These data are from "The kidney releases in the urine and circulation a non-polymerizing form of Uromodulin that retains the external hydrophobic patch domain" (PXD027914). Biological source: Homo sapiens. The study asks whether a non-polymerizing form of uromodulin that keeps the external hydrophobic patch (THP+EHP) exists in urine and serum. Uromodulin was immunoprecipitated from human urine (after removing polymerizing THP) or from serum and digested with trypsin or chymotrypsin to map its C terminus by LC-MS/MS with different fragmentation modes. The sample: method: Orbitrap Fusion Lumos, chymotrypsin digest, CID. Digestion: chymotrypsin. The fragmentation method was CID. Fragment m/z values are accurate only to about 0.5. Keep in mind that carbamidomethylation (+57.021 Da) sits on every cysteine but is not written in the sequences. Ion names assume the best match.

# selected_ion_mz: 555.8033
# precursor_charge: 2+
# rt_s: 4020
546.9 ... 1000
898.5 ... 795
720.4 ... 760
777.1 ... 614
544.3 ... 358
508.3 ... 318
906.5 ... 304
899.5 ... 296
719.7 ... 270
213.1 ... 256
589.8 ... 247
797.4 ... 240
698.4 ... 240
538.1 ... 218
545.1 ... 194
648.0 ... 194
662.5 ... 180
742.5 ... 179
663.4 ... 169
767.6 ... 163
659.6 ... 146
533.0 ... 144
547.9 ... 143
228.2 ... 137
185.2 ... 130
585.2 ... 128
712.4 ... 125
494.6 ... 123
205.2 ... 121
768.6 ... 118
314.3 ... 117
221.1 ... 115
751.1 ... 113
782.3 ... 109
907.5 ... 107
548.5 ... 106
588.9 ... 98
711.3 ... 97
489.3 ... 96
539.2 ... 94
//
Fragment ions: 205.2 y1 +W; 585.2 y4 +HQD; 698.4 y5 +L; 797.4 y6 +V; 898.5 y7 +T; 213.1 b2 +VL; 314.3 b3 +T; 906.5 b8; 508.3 b5-H2O; 185.2 a2; 546.9 prec-H2O++; 899.5 y7 isotope; 907.5 b8 isotope
Best candidate: VLTVLHQDW 0.99
Chemical formula: C52H79N13O14
Precursor error: +4.6 ppm
Share of listed intensity explained: 43%
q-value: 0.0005
Observed mass: 1109.592 Da
Termini: one end was not made by the enzyme